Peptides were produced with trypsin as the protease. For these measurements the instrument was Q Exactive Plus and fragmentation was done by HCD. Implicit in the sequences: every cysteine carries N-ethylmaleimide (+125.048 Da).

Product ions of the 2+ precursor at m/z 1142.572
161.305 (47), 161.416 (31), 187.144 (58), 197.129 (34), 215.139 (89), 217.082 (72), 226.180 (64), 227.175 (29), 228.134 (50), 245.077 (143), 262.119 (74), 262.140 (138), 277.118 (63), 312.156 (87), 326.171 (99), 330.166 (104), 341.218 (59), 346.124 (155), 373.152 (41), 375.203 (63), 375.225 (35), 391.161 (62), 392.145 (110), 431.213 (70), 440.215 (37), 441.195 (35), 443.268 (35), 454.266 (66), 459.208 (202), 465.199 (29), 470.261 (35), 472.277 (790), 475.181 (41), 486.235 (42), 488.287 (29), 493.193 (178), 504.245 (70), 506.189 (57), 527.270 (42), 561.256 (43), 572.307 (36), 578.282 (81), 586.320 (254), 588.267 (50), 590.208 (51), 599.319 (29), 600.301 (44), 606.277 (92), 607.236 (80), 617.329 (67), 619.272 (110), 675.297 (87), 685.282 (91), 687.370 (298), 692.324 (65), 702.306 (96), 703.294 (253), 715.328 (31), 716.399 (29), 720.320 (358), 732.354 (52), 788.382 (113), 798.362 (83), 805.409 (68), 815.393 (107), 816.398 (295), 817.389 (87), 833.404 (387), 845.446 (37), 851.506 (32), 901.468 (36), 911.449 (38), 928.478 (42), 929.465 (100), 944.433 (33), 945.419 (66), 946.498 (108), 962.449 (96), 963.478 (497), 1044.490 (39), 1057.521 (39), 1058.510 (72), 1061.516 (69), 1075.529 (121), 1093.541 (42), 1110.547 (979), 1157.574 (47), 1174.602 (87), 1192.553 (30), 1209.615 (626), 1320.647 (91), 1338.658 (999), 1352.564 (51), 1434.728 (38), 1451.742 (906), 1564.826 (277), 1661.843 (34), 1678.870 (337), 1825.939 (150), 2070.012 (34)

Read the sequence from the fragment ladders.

The precursor m/z of 1142.572 at charge 2+ translates to a neutral mass of 2283.129 Da.

y series (read from the C-terminus; start 19.018, water plus a proton):
y2 262.140: +243.122 = perhaps D + K, or R + S (order unknown)
y3 375.225: +113.085 = L/I
y4 472.277: +97.052 = P
y5 586.320: +114.043 = N
y6 687.370: +101.050 = T
y8 963.478: +276.108 = perhaps E + F (order unknown)
y9 1110.547: +147.069 = F
y10 1209.615: +99.068 = V
y11 1338.658: +129.043 = E
y12 1451.742: +113.084 = L/I
y13 1564.826: +113.084 = L/I
y14 1678.870: +114.044 = N
y15 1825.939: +147.069 = F
y17 2070.012: +244.073 = perhaps D + E, or M(+15.99) + P (order unknown)
Between the last y ion and the whole peptide (MH+): 214.12 = perhaps L/I + T (order unknown)

b fragments, read from the N-terminus, starting with one proton (1.007):
b2 215.139: +214.132 = perhaps L/I + T (order unknown)
b3 330.166: +115.027 = D
b4 459.208: +129.042 = E
b5 606.277: +147.069 = F
b6 720.320: +114.043 = N
b7 833.404: +113.084 = L/I
b9 1075.529: +242.125 = perhaps E + L/I, or K + N (order unknown)
b10 1174.602: +99.073 = V

From these steps alone: (214.132 Da)DEFNLLEVF(276.108 Da)TNPL(243.122 Da). Each L may be isoleucine.

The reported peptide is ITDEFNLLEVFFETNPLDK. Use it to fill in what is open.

Gap 214.132 -> IT (214.132)
Gap 276.108 -> FE (276.111)
Gap 243.122 -> DK (243.122)
The peptide's calculated mass is 2283.131 Da.

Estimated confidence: firm
Peak annotations: y11 (1338.658), y9 (1110.547), y12 (1451.742), y4 (472.277), y10 (1209.615), y8 (963.478), b7 (833.404), b6 (720.320), y14 (1678.870), y6 (687.370), y13 (1564.826), y5 (586.320), b6-NH3 (703.294), b4 (459.208), internal TDEF (493.193), internal TDE (346.124), y15 (1825.939), internal DE (245.077), y2 (262.140), b9 (1075.529), internal DEF (392.145), b7-H2O (815.393), b3 (330.166), b8-NH3 (929.465), internal PLD (326.171), b6-H2O (702.306), b5 (606.277), y11-H2O (1320.647), b2 (215.139), b3-H2O (312.156), b10 (1174.602), a5 (578.282), internal FN (262.119), b9-NH3 (1058.510), internal TD (217.082), a4 (431.213), internal EFNL (504.245), a7 (805.409), y4-H2O (454.266), a6 (692.324), internal FNL (375.203), internal EF (277.118), internal EFN (391.161), internal NLL (341.218), a2 (187.144), internal DEFN (506.189), b5-H2O (588.267), internal NL (228.134), b10-NH3 (1157.574), b8-H2O (928.478), internal EFN-H2O (373.152), b9-H2O (1057.521), y12-NH3 (1434.728), internal NPLD (440.215), internal NLLE (470.261), b4-H2O (441.195), y3 (375.225), b2-H2O (197.129), y14-NH3 (1661.843), y17 (2070.012), internal FNLL (488.287), internal LL (227.175)